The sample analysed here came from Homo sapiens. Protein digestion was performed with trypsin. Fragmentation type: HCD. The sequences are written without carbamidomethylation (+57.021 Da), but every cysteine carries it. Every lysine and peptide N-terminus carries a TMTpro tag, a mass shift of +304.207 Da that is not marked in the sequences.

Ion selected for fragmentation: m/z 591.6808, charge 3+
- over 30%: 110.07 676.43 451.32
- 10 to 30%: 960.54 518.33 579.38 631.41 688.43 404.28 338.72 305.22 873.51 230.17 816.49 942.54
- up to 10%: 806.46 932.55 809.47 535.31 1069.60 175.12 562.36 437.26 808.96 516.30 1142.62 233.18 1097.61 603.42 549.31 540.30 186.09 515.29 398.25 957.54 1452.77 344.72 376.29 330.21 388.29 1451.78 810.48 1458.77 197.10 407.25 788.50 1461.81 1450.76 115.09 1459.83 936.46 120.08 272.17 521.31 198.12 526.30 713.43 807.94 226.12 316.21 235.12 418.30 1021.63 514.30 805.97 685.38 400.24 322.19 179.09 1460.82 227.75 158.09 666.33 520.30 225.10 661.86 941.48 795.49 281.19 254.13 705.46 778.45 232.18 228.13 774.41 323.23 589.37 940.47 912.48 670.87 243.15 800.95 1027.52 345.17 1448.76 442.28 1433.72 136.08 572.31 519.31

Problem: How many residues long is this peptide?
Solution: The peptide is 11 residues long.

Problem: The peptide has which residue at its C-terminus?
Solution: Lysine, i.e. K.

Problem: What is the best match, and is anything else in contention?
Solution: VNIGQGSHPQK
Assignment confidence: 99%
Other contenders: nothing close

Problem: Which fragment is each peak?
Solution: {"110.07": "immonium H", "158.09": "int(GQ-CO)", "186.09": "int(GQ)", "197.10": "int(SH-CO)", "198.12": "int(PQ-CO)", "225.10": "int(SH)", "226.12": "int(PQ)", "228.13": "int(NI)", "235.12": "int(HP)", "305.22": "cleaved tag", "330.21": "y_3-NH3++", "338.72": "y_3++", "376.29": "a_1", "404.28": "b_1", "407.25": "y_4++", "451.32": "y_1", "518.33": "b_2", "540.30": "b_8-H2O++", "549.31": "b_8++", "562.36": "y_2-NH3", "579.38": "y_2", "603.42": "a_3", "631.41": "b_3", "661.86": "b_10++", "676.43": "y_3", "685.38": "y_10++", "688.43": "b_4", "788.50": "a_5", "795.49": "y_4-H2O", "816.49": "b_5", "873.51": "b_6", "932.55": "a_7", "942.54": "b_7-H2O", "957.54": "y_6", "960.54": "b_7", "1069.60": "a_8", "1097.61": "b_8", "1142.62": "y_8"}